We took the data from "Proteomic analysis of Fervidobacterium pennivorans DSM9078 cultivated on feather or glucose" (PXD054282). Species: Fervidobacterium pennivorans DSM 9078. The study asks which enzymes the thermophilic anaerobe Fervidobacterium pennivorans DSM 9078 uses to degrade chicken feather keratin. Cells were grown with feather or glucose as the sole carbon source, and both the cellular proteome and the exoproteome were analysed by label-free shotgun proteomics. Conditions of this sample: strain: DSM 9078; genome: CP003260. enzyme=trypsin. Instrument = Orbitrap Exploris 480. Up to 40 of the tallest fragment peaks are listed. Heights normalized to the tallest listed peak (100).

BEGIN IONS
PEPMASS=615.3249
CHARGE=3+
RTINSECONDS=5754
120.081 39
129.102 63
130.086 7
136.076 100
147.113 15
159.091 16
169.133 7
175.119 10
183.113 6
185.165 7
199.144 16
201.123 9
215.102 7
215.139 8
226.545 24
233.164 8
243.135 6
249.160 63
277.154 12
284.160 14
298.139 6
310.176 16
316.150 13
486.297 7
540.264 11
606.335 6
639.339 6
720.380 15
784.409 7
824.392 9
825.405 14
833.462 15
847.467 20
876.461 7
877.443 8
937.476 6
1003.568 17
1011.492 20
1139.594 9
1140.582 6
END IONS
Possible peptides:
  YIVDTLKWWVTEYK: almost certain
Molecular formula: C91H130N18O23
Precursor error: -1.5 ppm
Intensity explained: 65%
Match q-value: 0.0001
Protein: pullulanase (Ferpe_1793, H9UEA3)
Position in protein: 523-536
Precursor neutral mass: 1842.953 Da
Fragment ions: 129.10 = y1-H2O; 130.09 = y1-NH3; 136.08 = immonium Y; 147.11 = y1; 159.09 = immonium W; 183.11 = int. VT-H2O; 201.12 = int. VT; 215.10 = int. VD; 215.14 = int. TL; 249.16 = a2; 277.15 = b2; 298.14 = int. VDT-H2O; 310.18 = y2; 316.15 = int. VDT; 540.26 = y4; 639.34 = y5; 784.41 = y12(2+); 825.41 = y6; 833.46 = b7; 1011.49 = y7; 1139.59 = y8